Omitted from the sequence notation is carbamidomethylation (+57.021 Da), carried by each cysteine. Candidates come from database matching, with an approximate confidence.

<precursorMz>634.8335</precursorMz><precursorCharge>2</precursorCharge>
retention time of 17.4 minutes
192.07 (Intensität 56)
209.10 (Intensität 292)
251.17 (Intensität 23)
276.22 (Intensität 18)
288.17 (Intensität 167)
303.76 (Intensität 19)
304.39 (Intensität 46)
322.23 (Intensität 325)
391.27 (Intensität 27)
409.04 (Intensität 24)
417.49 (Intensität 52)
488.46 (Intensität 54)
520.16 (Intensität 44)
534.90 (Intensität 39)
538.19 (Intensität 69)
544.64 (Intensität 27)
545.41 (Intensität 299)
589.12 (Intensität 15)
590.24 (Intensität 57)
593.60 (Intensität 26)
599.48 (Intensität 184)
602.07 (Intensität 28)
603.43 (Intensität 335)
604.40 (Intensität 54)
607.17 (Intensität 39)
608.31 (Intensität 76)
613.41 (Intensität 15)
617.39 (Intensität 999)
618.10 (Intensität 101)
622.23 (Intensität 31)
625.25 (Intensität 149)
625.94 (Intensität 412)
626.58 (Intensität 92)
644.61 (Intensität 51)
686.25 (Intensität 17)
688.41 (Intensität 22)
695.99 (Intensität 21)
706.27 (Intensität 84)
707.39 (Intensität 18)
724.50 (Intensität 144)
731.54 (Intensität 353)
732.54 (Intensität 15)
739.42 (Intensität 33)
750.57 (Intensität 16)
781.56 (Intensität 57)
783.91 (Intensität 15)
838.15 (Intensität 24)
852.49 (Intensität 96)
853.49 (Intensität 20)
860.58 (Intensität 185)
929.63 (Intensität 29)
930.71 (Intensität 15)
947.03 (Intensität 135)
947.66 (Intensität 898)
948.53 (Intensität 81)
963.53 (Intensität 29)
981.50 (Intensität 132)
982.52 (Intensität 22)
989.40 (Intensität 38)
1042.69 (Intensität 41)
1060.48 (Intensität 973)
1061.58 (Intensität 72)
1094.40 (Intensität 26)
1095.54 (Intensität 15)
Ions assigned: {"b2": 209.10, "y2": 288.17, "b3": 322.23, "b4-H2O": 391.27, "y4": 488.46, "b5-H2O": 520.16, "b5": 538.19, "y5": 545.41, "y11++": 599.48, "b6-H2O": 607.17, "b6": 625.25, "prec-H2O++": 625.94, "y6": 644.61, "b7-H2O": 706.27, "b7-H2O M+1": 707.39, "b7": 724.50, "y7": 731.54, "y7 M+1": 732.54, "b8": 781.56, "b9": 852.49, "b9 M+1": 853.49, "y8": 860.58, "y9-H2O": 929.63, "y9-H2O M+1": 930.71, "y9": 947.66, "y9 M+1": 948.53, "b10-H2O": 963.53, "b10": 981.50, "b10 M+1": 982.52, "y10-H2O": 1042.69, "y10": 1060.48, "y10 M+1": 1061.58, "b11": 1094.40, "b11 M+1": 1095.54}
Best hit: AHLSESVGAELR
Match probability: 99%
Other candidates: none
Modified residues: none
Chemical formula: C53H89N17O19
Backbone bonds with an ion: 11 of 11
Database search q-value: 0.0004
Source protein: Ketol-acid reductoisomerase (NADP(+)) (ilvC, A0A136WBH6)
Location: 311-322
Precursor neutral mass: 1267.652 Da

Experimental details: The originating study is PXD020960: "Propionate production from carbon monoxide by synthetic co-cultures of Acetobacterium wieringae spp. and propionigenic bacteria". The study's record names Acetobacterium wieringae and Anaerotignum neopropionicum DSM 3847. Sample details: strain: Acetobacterium wieringae strain JM + Anaerotignum neopropionicum DSM 3847; material: cell pellet; treatment: carbon monoxide with 20 mM acetate; medium: basal medium with 1 mM formate, 0.1 g/L yeast extract, 20 mM acetate, CO/N2/CO2 (50:30:20) headspace; time: day 4; extract: SDS lysate, in-gel trypsin digest; fraction: gel slice 2. The protease here was trypsin. Instrument: LTQ Orbitrap (fragmentation by CID). Fragment tolerance: 0.5 m/z.